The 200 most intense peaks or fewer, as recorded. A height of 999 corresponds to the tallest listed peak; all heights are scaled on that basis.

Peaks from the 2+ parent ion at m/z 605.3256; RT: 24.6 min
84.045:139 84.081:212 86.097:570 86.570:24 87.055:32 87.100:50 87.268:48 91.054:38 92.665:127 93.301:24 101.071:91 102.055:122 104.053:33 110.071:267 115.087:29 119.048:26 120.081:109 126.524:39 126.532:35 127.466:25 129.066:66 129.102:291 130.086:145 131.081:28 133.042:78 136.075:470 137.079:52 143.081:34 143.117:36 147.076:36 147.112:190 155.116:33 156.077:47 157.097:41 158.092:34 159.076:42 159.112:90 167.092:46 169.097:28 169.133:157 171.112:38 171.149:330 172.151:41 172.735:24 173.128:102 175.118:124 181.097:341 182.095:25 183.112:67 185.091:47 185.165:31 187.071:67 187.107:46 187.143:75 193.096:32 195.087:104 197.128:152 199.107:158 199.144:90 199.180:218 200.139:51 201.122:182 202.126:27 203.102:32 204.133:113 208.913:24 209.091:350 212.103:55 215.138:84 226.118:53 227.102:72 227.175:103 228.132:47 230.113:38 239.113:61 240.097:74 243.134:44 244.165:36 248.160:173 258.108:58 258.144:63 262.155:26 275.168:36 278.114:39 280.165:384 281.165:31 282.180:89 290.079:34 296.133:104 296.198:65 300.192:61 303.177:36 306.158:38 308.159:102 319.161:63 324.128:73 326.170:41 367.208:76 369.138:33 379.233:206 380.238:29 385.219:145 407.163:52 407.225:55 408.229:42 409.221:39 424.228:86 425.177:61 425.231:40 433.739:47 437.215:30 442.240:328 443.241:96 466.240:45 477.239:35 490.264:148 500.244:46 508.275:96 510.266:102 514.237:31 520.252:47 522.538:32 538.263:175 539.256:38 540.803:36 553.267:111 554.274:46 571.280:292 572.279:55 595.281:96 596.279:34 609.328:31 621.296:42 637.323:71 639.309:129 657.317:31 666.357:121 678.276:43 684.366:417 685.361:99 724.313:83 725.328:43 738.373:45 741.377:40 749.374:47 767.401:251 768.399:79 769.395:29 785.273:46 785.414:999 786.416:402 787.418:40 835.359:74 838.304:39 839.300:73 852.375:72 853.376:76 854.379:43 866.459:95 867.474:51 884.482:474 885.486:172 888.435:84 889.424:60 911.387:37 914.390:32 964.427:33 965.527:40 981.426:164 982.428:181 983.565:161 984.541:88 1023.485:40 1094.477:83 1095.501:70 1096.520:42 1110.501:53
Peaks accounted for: y1 at 147.11 | y2 at 248.16 | y3 at 385.22 | y4 at 442.24 | y5 at 571.28 | y6 at 684.37 | y7 at 785.41 | y8 at 884.48 | y10^2+ at 540.80 | b2 at 227.10 | b3 at 326.17 | y1-H2O at 129.10 | y1-NH3 at 130.09 | y3-H2O at 367.21 | y4-H2O at 424.23 | y5-H2O at 553.27 | y6-H2O at 666.36 | y7-H2O at 767.40 | y8-H2O^2+ at 433.74 | b2-H2O at 209.09 | b3-H2O at 308.16 | b4-H2O at 407.23 | b5-H2O at 508.28 | a1 at 102.06 | a2 at 199.11 | int. EG-CO at 159.08 | int. GH-CO at 167.09 | int. PV-CO at 169.13 | int. VV-CO at 171.15 | int. VT-CO at 173.13 | int. VT-H2O at 183.11 | int. EG at 187.07 | int. TL-CO at 187.14 | int. GH at 195.09 | int. PV at 197.13 | int. VV at 199.14 | int. VT at 201.12 | int. TL at 215.14 | int. HT at 239.11 | int. LE at 243.13 | int. VVT-H2O at 282.18 | int. GHT at 296.13 | int. PVV at 296.20 | int. VVT at 300.19 | int. EGH at 324.13 | int. EGHT at 425.18 | int. LEGH at 437.22 | Imm-E-H2O at 84.05 | Imm-K-NH3 at 84.08 | Imm-L/I at 86.10 | Imm-H at 110.07 | Imm-L/I isotope at 87.10 | int. VV-CO isotope at 172.15 | int. VT isotope at 202.13 | y4-H2O isotope at 425.23 | y4 isotope at 443.24 | y5-H2O isotope at 554.27 | y5 isotope at 572.28 | y7-H2O isotope at 768.40 | y7 isotope at 786.42 | y7 2nd isotope at 787.42 | y8 isotope at 885.49
Best candidate: EPVVTLEGHTK
Probability: 99%
Elemental formula: C53H88N14O18 | Calculated mass: 1208.6401 Da | Precursor mass error: -2.9 ppm | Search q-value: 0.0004 | Protein: Coronin-1A (CORO1A, P31146) | Position in protein: 122-132 | Taxon: Homo sapiens | Neutral mass: 1208.637 Da | Residues the ladder does not order: none

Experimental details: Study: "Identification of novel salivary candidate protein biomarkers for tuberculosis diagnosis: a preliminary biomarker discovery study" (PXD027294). In terms of species, the sample is from Homo sapiens. Digestion of the proteins employed trypsin. The peptide ions were fragmented by HCD; the mass spectrometer was Q Exactive.